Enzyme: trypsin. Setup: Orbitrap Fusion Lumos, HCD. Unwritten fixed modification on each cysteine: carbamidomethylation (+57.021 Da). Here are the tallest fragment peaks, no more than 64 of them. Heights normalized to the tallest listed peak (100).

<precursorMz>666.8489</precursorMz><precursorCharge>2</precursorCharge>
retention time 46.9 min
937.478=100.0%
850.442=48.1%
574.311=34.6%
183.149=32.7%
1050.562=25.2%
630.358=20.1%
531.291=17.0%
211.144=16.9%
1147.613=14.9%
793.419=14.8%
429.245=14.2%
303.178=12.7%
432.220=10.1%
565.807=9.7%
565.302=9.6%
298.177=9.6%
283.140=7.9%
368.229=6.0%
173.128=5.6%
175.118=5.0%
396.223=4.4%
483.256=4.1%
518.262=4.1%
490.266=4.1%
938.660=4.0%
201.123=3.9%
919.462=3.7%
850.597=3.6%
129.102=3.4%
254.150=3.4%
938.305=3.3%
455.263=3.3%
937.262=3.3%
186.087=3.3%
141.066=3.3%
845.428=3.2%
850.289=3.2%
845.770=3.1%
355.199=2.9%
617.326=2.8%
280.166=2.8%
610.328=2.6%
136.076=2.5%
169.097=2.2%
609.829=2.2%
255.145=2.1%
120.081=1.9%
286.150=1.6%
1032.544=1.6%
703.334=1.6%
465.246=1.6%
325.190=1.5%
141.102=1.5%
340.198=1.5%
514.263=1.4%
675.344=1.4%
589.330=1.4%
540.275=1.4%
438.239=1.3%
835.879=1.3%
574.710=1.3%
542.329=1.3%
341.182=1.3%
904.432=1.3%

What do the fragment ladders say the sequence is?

In neutral form, the 2+ precursor at m/z 666.8489 has a mass of 1331.683 Da.

y series, read from the C-terminus, beginning at water plus a proton (19.018):
y1 175.118: +156.100 = R
y2 303.178: +128.060 = Q
y3 432.220: +129.042 = E
y4 531.291: +99.071 = V
y5 630.358: +99.067 = V
y6 793.419: +163.061 = Y
y7 850.442: +57.023 = G
y8 937.478: +87.036 = S
y9 1050.562: +113.084 = L/I
y10 1147.613: +97.051 = P
Going from the last y ion to the whole peptide (MH+): 185.08 = possibly A + N, or G + Q (order not shown)

b-ion series, N-terminus onward, starting at 1.007 (a proton):
b(n) 186.087: +185.080 = possibly A + N, or G + Q (order not shown)
b(n) 283.140: +97.053 = P
b(n) 396.223: +113.083 = L/I
b(n) 483.256: +87.033 = S
b(n) 540.275: +57.019 = G
b(n) 703.334: +163.059 = Y

The steps fix (185.080 Da)PLSGYVVEQR, where a mass stands for residues that they leave open. L is written for L/I.

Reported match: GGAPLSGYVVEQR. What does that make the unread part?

GGA accounts for the 185.080 gap (calc. 185.080).
The peptide's calculated mass is 1331.683 Da.

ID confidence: 99%
Labelled peaks: 937.478 (y8), 850.442 (y7), 574.311 (y10++), 183.149 (int. PL-CO), 1050.562 (y9), 630.358 (y5), 531.291 (y4), 211.144 (int. PL), 1147.613 (y10), 793.419 (y6), 303.178 (y2), 432.220 (y3), 565.807 (y10-H2O++ iso1), 565.302 (y10-H2O++), 298.177 (int. PLS), 283.140 (b4), 368.229 (a5), 173.128 (int. LS-CO), 175.118 (y1), 396.223 (b5), 483.256 (b6), 518.262 (int. PLSGY), 201.123 (int. LS), 919.462 (y8-H2O), 455.263 (a6), 186.087 (b3), 355.199 (int. PLSG), 617.326 (int. PLSGYV), 280.166 (int. PLS-H2O), 610.328 (y11++ iso1), 136.076 (imm(Y)), 169.097 (int. AP), 609.829 (y11++), 255.145 (a4), 286.150 (y2-NH3), 1032.544 (y9-H2O), 703.334 (b8), 465.246 (b6-H2O), 141.102 (int. AP-CO), 514.263 (y4-NH3), 675.344 (a8), 540.275 (b7)